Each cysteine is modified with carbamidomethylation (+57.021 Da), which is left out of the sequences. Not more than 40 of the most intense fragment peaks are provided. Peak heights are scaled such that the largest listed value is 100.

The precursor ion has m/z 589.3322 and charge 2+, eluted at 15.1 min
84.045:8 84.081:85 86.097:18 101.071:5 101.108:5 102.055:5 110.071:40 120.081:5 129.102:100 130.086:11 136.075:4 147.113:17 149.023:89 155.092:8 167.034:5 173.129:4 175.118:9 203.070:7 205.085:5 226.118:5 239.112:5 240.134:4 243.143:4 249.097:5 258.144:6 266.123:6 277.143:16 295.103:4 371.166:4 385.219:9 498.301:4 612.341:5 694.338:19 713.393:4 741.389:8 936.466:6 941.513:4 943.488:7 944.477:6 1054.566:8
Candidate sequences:
  KLNKPFSSEK (very likely)
Molecular formula: C53H88N14O16
Mass error: -0.4 ppm
Matched intensity: 50%
Bond coverage: 3 of 9
Protein match: Nucleolar protein 12 (G4VSL0)
Taxon: Schistosoma mansoni
Neutral mass: 1176.650 Da
Explained peaks: 129.102 -> y1-H2O; 84.081 -> imm K-NH3; 694.338 -> y6; 86.097 -> imm L/I; 147.113 -> y1; 130.086 -> y1-NH3; 84.045 -> imm E-H2O; 258.144 -> y2-H2O; 936.466 -> y8; 102.055 -> imm E; 120.081 -> imm F; 101.108 -> a1

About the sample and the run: The sample originates from Schistosoma mansoni. Conditions of this sample: material: male posterior third (back end); time: adult, 45 days after mouse infection; sex: male. The protein sample was treated with trypsin for digestion.